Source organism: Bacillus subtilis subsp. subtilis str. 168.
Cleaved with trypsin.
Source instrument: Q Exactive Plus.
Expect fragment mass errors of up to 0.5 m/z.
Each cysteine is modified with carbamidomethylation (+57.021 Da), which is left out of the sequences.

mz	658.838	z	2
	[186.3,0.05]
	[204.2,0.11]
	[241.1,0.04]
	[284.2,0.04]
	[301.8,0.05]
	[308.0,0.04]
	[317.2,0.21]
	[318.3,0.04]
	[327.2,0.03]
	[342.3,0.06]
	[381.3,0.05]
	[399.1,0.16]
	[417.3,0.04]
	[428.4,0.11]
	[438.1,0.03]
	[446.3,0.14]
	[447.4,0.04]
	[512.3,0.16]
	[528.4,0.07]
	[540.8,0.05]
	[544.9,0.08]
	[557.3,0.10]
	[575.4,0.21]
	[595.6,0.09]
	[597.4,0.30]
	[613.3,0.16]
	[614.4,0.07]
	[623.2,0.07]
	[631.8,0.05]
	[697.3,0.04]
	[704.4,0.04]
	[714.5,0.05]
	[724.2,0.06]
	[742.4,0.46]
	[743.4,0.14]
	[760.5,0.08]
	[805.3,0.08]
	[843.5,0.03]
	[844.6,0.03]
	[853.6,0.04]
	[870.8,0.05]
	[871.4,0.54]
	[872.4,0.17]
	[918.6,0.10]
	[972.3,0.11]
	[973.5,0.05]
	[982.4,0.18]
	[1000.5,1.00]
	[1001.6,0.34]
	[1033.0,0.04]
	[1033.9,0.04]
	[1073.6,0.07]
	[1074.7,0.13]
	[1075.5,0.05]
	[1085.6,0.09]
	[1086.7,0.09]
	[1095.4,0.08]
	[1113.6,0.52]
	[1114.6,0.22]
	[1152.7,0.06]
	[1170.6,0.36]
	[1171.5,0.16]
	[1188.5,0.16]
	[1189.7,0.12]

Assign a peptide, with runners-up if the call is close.
[Formyl]-VRDLTEEELGK (prob. 0.90)

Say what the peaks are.
204.2	y2
317.2	y3
446.3	y4
575.4	y5
704.4	y6
805.3	y7
918.6	y8
1189.7	y10
595.6	y10^2
284.2	b2
399.1	b3
512.3	b4
613.3	b5
742.4	b6
871.4	b7
1000.5	b8
1113.6	b9
1170.6	b10
381.3	b3-H2O
982.4	b8-H2O
557.3	y5-H2O or b9^2
447.4	y4+i
614.4	b5+i
743.4	b6+i
872.4	b7+i
1001.6	b8+i
1114.6	b9+i
1171.5	b10+i

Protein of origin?
Small ribosomal subunit protein uS13 (rpsM, P20282), residues 45 to 55.

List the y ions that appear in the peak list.
y2, y3, y4, y5, y6, y7, y8 and y10.